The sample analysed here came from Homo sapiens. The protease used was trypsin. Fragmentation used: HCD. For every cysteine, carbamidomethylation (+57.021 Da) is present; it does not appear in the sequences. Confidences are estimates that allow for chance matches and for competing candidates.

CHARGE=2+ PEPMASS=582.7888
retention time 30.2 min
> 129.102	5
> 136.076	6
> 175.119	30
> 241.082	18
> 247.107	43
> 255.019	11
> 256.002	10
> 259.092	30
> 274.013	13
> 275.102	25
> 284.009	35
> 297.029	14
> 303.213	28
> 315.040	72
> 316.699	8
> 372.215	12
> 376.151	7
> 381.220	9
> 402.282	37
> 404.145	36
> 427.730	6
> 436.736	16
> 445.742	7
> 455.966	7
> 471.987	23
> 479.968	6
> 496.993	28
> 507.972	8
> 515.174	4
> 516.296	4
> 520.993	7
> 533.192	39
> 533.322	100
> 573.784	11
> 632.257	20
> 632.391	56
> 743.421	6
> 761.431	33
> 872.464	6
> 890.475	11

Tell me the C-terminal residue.
Arginine (R)

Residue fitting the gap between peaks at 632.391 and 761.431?
The step is 129.040; glutamate (E) has residue mass 129.043 and matches it.

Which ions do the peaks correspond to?
533.322 y_4, 632.391 y_5, 247.107 a_2, 533.192 b_4, 402.282 y_3, 404.145 b_3, 761.431 y_6, 175.119 y_1, 259.092 internal EE, 303.213 y_2, 275.102 b_2, 632.257 b_5, 241.082 internal EE-H2O, 436.736 y_7-H2O^2, 372.215 y_6-H2O^2, 573.784 parent-H2O^2, 890.475 y_7, 381.220 y_6^2, 316.699 y_5^2, 445.742 y_7^2, 376.151 a_3, 136.076 Imm-Y, 743.421 y_6-H2O, 872.464 y_7-H2O, 516.296 y_4-NH3, 515.174 b_4-H2O

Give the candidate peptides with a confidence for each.
(pyro)-QYEEVMVKR (confidence 0.99)

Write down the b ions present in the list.
b2, b3, b4 and b5.